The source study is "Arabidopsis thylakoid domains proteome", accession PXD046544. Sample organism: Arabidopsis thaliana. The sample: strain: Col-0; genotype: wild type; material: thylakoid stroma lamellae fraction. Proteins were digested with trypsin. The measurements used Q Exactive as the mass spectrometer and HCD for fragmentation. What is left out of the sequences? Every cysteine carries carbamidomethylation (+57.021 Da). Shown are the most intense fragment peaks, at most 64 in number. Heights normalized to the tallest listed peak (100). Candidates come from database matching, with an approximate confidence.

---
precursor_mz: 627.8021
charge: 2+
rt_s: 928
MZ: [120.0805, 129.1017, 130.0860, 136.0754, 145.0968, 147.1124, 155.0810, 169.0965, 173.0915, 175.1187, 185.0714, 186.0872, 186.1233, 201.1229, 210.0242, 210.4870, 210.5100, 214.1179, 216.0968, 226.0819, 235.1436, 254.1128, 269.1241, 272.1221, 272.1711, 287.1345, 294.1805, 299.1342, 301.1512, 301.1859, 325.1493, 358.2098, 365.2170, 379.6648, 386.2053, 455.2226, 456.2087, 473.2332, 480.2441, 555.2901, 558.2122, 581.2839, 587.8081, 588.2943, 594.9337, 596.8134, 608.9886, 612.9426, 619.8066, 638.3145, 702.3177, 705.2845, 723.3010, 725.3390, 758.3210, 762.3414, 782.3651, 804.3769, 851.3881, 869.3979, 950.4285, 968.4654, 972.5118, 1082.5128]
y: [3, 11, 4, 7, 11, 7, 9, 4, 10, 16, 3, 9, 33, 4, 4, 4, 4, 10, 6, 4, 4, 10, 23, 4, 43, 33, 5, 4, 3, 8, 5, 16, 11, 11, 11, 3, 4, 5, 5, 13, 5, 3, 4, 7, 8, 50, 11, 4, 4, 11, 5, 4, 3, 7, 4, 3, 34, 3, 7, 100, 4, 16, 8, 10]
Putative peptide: ATNVSGSGTDAFK
Chance of being right: 0.99
Not ruled out: nothing close
Modifications: none | Chemical formula: C52H83N15O21 | Precursor error: +0.7 ppm | Intensity explained: 58% | Protein: Metallo-hydrolase/oxidoreductase superfamily protein (T3M22.5, Q9C535) | Position in protein: 74-86 | Taxon: Arabidopsis thaliana | Observed mass: 1253.590 Da | Order not shown by the fragments: A1-T2, G8-T9
Identified fragments:
- 147.1124: y1
- 294.1805: y2
- 365.2170: y3
- 480.2441: y4
- 638.3145: y6
- 725.3390: y7
- 782.3651: y8
- 869.3979: y9
- 968.4654: y10
- 1082.5128: y11
- 173.0915: b2
- 287.1345: b3
- 386.2053: b4
- 473.2332: b5
- 129.1017: y1-H2O
- 130.0860: y1-NH3
- 851.3881: y9-H2O
- 155.0810: b2-H2O
- 269.1241: b3-H2O
- 455.2226: b5-H2O
- 456.2087: b5-NH3
- 145.0968: a2
- 358.2098: a4
- 186.1233: internal NV-CO
- 214.1179: internal NV
- 216.0968: internal TN
- 301.1512: internal NVS
- 120.0805: F immonium